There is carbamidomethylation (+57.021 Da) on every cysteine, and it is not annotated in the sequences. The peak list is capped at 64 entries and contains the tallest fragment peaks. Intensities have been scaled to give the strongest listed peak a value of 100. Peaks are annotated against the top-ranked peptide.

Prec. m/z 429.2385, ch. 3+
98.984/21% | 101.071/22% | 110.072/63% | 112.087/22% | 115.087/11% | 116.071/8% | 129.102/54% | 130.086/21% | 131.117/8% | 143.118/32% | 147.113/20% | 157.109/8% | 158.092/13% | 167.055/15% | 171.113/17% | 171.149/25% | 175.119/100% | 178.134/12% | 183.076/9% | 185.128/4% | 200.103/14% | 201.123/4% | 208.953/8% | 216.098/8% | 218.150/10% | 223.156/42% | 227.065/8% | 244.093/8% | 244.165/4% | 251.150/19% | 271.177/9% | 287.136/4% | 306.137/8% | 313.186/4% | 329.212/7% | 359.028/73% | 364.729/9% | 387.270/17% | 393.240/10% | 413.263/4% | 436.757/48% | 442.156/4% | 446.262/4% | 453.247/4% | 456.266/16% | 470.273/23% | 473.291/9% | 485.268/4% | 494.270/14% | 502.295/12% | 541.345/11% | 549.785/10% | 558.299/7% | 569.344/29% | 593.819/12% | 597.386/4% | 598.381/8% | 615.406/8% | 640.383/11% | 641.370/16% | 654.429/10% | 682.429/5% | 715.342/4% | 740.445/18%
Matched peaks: 175.119 -> y1+; 473.291 -> y4+; 329.212 -> y6++; 364.729 -> y7++; 393.240 -> y8++; 436.757 -> y9++; 494.270 -> y10++; 558.299 -> y11++; 593.819 -> y12++; 171.113 -> b2+; 157.109 -> y1-H2O+; 158.092 -> y1-NH3+; 456.266 -> y4-NH3+; 640.383 -> y6-NH3+; 485.268 -> y10-H2O++; 549.785 -> y11-NH3++; 143.118 -> a2+; 271.177 -> a3+; 200.103 -> internal GAA; 216.098 -> internal SGA; 287.136 -> internal SGAA; 313.186 -> internal GAAI; 101.071 -> imm. Q; 112.087 -> imm. R-NH3
Proposed peptides:
1. VAQDSGAAIAARR (99%)
Modified residues: none
Formula: C52H92N20O18
Theoretical neutral mass: 1284.6898 Da
Error: +3.0 ppm
Share of listed intensity explained: 39%
Bonds covered: 9 of 12
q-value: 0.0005

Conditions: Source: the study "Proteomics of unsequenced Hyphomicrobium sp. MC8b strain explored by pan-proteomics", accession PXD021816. Sample origin: Hyphomicrobium sp. MC8b. Conditions of this sample: strain: MC8b; material: cells; medium: mineral minimal medium; time: exponential phase; genome: PRJEB40967. Enzymatic digestion was performed using trypsin. Acquisition was done on Q Exactive HF.